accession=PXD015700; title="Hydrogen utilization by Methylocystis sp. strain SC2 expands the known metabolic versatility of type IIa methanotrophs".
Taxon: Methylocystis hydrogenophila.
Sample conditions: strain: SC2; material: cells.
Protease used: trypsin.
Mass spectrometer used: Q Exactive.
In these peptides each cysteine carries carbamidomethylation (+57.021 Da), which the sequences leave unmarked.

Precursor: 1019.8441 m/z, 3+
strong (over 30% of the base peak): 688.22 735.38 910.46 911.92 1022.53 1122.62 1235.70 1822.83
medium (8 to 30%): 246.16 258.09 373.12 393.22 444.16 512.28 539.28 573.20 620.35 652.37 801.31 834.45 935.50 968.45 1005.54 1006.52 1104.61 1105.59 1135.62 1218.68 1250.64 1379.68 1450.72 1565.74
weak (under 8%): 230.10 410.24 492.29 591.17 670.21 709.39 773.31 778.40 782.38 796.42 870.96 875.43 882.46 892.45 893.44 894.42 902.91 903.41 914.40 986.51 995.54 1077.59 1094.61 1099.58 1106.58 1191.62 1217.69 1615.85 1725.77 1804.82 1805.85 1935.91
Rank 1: PLAQELGSNLVLPCDAEDISTVDQVFAR [firm]
Calculated monoisotopic mass: 3056.5125 Da; Bonds covered: 22 of 27; Source protein: Enoyl-[acyl-carrier-protein] reductase [NADH] (fabI, A0ABX6EI86); Observed mass: 3056.510 Da; Order taken from the database: P1-Q4, L10-V11, A27-R28
What each peak is: 230.10 (int(PC-CO)), 246.16 (y2), 258.09 (int(PC)), 373.12 (int(PCD)), 393.22 (y3), 410.24 (b4), 444.16 (int(PCDA)), 492.29 (y4), 539.28 (b5), 573.20 (int(PCDAE)), 620.35 (y5), 652.37 (b6), 688.22 (int(PCDAED)), 709.39 (b7), 735.38 (y6), 778.40 (b8-H2O), 796.42 (b8), 834.45 (y7), 892.45 (b9-H2O), 893.44 (b9-NH3), 902.91 (y16-H2O^2), 903.41 (y16-NH3^2), 910.46 (b9), 911.92 (y16^2), 935.50 (y8), 968.45 (y17^2), 1005.54 (b10-H2O), 1006.52 (b10-NH3), 1022.53 (y9), 1104.61 (b11-H2O), 1105.59 (b11-NH3), 1122.62 (b11), 1135.62 (y10), 1217.69 (b12-H2O), 1218.68 (b12-NH3), 1235.70 (b12), 1250.64 (y11), 1379.68 (y12), 1450.72 (y13), 1565.74 (y14), 1725.77 (y15), 1804.82 (y16-H2O), 1822.83 (y16), 1935.91 (y17)